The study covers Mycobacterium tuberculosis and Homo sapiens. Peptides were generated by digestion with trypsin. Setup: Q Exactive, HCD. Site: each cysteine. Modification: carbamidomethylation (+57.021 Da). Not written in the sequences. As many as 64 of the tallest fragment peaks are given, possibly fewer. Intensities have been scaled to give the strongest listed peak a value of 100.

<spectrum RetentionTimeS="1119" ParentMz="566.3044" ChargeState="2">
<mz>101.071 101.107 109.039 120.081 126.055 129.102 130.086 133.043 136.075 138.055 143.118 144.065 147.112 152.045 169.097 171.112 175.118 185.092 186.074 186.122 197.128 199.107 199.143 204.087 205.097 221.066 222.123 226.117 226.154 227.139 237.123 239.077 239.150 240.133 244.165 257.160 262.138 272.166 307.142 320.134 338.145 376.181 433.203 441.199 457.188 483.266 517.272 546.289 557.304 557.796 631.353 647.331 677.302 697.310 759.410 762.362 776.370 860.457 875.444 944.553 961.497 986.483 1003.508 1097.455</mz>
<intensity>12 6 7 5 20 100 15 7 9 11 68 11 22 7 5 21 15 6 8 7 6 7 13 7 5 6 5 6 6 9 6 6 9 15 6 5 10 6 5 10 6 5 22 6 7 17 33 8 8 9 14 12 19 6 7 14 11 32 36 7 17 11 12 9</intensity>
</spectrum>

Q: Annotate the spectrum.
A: {"101.071": "imm(Q)", "101.107": "a1", "129.102": "y1-H2O", "130.086": "y1-NH3", "147.112": "y1", "239.150": "b2-H2O", "240.133": "b2-NH3", "257.160": "b2", "262.138": "y2", "376.181": "y3", "433.203": "y4", "546.289": "y5", "557.304": "prec-H2O++", "557.796": "prec-NH3++", "647.331": "y6", "762.362": "y7", "875.444": "y8", "986.483": "y9-NH3", "1003.508": "y9"}

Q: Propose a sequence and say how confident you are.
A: KQLDTLGNDK - 99%

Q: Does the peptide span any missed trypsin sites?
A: Count: 1. Location: after K1.

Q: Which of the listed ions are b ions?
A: b2.

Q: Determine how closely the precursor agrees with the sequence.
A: Referenced to the computed m/z of 566.3039, the error is +1.0 ppm.

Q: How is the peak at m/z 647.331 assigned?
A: m/z 647.331 represents y6, namely the last 6 residues (TLGNDK), charge 1+.